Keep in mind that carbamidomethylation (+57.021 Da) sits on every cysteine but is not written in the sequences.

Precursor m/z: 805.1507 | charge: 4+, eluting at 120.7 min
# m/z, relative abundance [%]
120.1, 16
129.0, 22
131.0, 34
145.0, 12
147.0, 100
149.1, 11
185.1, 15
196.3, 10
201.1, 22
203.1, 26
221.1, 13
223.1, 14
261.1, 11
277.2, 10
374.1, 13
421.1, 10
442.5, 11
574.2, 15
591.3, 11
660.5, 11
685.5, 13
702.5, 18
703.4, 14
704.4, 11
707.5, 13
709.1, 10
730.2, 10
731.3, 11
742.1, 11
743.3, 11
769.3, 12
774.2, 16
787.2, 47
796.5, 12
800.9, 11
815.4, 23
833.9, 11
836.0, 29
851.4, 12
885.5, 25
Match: VDDEDKQHFIPFQAVAGENDFLQTVINK
Posterior probability: 0.90
Also possible: n/a
Mods: none | Formula: C144H217N37O47 | Theoretical neutral mass: 3216.5728 Da | Mass error: +0.3 ppm | Explained intensity: 46% | Backbone bonds with an ion: 7 of 27 | Protein: Dedicator of cytokinesis protein 1 (Dock1, Q8BUR4) | Residues: 340-367
Peak identities: 147.0 y1; 261.1 y2; 131.0 y2^2; 374.1 y3; 702.5 y6; 815.4 y7; 774.2 y14^2; 836.0 b14^2; 885.5 b15^2; 129.0 y1-H2O; 574.2 y5 or b5; 120.1 imm. F

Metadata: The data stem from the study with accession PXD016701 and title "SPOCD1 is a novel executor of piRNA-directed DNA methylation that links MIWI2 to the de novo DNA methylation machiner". The specimen is from Mus musculus. Enzymatic digestion was performed using trypsin. MS2 spectra: HCD, acquired on Orbitrap Fusion Lumos. Fragment tolerance: 0.5 m/z.